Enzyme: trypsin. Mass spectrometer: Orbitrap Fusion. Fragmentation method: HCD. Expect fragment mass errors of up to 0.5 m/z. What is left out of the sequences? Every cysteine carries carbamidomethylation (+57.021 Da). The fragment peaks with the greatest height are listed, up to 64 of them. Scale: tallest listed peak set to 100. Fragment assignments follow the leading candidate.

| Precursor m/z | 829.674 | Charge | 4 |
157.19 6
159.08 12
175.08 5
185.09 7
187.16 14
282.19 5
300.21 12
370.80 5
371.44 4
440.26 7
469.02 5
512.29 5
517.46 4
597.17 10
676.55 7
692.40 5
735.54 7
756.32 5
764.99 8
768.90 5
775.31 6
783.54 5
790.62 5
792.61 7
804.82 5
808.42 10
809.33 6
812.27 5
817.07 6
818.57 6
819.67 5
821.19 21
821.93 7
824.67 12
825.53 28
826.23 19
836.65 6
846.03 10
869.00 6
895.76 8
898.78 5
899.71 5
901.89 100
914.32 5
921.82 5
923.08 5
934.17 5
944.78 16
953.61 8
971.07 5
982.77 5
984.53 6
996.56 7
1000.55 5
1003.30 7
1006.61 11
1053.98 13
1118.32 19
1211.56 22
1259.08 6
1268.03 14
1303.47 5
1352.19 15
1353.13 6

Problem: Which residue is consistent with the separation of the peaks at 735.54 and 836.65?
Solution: gap=101.11; residue=threonine (T); residue mass=101.05

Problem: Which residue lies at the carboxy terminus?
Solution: It is arginine (R).

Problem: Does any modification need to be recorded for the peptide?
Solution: None.

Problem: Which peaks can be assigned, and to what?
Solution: y1+ +R = 175.08 | y4+ +TLK = 517.46 | y6+ +FA = 735.54 | y7+ +T = 836.65 | y17++ = 953.61 | y18++ +V = 1003.30 | y19++ +T = 1053.98 | y20++ +E = 1118.32 | y21++ +W = 1211.56 | y22++ +L = 1268.03 | y23++ +A = 1303.47 | y24++ +P = 1352.19 | y24+++ = 901.89 | y27+++ +ANE = 1006.61 | b2+ +DA = 187.16 | b3+ +L = 300.21 | b4+ +A = 371.44 | y1-H2O+ = 157.19 | b3-H2O+ = 282.19 | y25+++ or y17-H2O++ = 944.78 | p-H2O++++ = 825.53 | Imm-W = 159.08

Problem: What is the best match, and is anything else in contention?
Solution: DALANEPALWETVRPLMAAEDDATFATLKR
Posterior probability: 99%

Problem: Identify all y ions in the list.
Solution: y1, y4, y6, y7, y17, y18, y19, y20, y21, y22, y23, y24 and y27.

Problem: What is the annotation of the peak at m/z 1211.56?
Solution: m/z 1211.56 corresponds to y21++, i.e. the last 21 residues (WETVRPLMAAEDDATFATLKR), charge 2+.

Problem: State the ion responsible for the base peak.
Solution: The identity of the m/z 901.89 peak is y24+++: the last 24 residues (PALWETVRPLMAAEDDATFATLKR), charge 3+.